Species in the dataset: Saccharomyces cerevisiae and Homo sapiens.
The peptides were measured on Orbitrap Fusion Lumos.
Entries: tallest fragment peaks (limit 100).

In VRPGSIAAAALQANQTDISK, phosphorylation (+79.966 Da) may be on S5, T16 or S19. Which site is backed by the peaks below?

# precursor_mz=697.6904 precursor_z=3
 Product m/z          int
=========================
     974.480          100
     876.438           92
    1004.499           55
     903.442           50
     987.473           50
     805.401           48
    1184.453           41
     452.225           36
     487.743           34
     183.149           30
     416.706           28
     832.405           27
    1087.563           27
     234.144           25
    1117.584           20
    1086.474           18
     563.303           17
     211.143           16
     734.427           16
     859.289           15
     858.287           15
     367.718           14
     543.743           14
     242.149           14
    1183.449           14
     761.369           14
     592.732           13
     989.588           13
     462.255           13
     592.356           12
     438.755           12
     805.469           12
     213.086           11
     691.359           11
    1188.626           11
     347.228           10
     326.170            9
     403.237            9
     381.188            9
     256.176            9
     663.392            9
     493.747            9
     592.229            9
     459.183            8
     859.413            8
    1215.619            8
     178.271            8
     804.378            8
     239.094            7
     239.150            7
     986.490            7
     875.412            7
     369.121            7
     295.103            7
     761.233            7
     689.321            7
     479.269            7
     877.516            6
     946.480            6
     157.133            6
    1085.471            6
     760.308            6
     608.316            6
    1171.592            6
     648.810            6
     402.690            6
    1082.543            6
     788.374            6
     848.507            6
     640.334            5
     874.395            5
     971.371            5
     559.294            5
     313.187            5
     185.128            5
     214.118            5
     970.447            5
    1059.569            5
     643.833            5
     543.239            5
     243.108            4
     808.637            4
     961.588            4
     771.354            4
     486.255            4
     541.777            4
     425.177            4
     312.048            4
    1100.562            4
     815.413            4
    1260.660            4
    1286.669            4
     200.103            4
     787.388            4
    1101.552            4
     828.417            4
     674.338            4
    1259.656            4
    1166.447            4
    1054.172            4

The residue carrying it is S5: VRPGS[Phospho]IAAAALQANQTDISK. Ion(s) y8 at 876.438, b10 at 974.480 and y9 at 1004.499: match for S5, no match for T16. Putting the modification on S5 matches y8 at 876.438, b10 at 974.480 and y9 at 1004.499; putting it on S19 does not.

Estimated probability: 0.99
Assignments:
  974.480 b10
  876.438 y8
  1004.499 y9
  903.442 b9
  987.473 y9-NH3
  805.401 y7
  452.225 b9++
  487.743 b10++
  416.706 b8++
  832.405 b8
  1087.563 b11
  234.144 y2
  1117.584 y10
  563.303 y5
  734.427 b8-H3PO4
  367.718 b8-H3PO4++
  242.149 int(LQ)
  761.369 b7
  989.588 b11-H3PO4
  462.255 y4
  592.356 b6-H3PO4
  438.755 b10-H3PO4++
  805.469 b9-H3PO4
  691.359 y6
  1188.626 y11
  347.228 y3
  403.237 b9-H3PO4++
  381.188 b7++
  256.176 b2
  663.392 b7-H3PO4
  493.747 y9-H2O++
  459.183 int(NQTD)
  859.413 y8-NH3
  1215.619 b12
  239.150 b2-NH3
  986.490 y9-H2O
  479.269 b5-H3PO4
  946.480 a10
  157.133 int(IA-CO)
  608.316 b12++
  1171.592 y11-NH3
  788.374 y7-NH3
  559.294 y10++
  313.187 int(ALQ)
  185.128 int(IA)
  214.118 int(AAA)
  1059.569 a11
  643.833 b13++
  243.108 int(NQ)
  1100.562 y10-NH3
  815.413 b16++
  1260.660 y12 isotope
  1286.669 b13
  200.103 int(QA)
  787.388 y7-H2O
  1101.552 y10-NH3 isotope
  674.338 y6-NH3
  1259.656 y12